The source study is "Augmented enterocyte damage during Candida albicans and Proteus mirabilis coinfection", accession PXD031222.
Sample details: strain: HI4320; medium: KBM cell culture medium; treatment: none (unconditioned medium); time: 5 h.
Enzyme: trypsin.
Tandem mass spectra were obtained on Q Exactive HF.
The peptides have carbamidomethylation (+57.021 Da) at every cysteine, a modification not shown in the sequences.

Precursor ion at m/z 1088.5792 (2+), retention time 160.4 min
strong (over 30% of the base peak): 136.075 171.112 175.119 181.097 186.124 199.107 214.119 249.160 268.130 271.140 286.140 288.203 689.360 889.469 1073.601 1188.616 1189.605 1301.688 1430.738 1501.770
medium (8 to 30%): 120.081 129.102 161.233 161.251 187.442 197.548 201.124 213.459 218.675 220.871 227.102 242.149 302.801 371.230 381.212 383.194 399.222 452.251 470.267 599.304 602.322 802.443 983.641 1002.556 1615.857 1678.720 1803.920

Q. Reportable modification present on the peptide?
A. No, none.

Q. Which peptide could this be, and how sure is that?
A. YLPTSLAELDALSLSGQEIR
Probability correct: 99%
Other possibilities: none

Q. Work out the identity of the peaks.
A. y1 = 175.119 | y2 = 288.203 | y5 = 602.322 | y6 = 689.360 | y7 = 802.443 | y8 = 889.469 | y9 = 1002.556 | y10 = 1073.601 | y11 = 1188.616 | y12 = 1301.688 | y13 = 1430.738 | y14 = 1501.770 | a2 = 249.160 | internal-PT-CO = 171.112 | internal-PT-H2O = 181.097 | internal-PT = 199.107 | internal-SL = 201.124 | internal-PTS-H2O = 268.130 | internal-PTS = 286.140 | internal-LPTS = 399.222 | internal-PTSLAE = 599.304 | Imm-Y = 136.075

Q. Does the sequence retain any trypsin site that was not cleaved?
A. No.

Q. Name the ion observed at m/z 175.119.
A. At m/z 175.119: y1, corresponding to the last residue (R), charge 1+.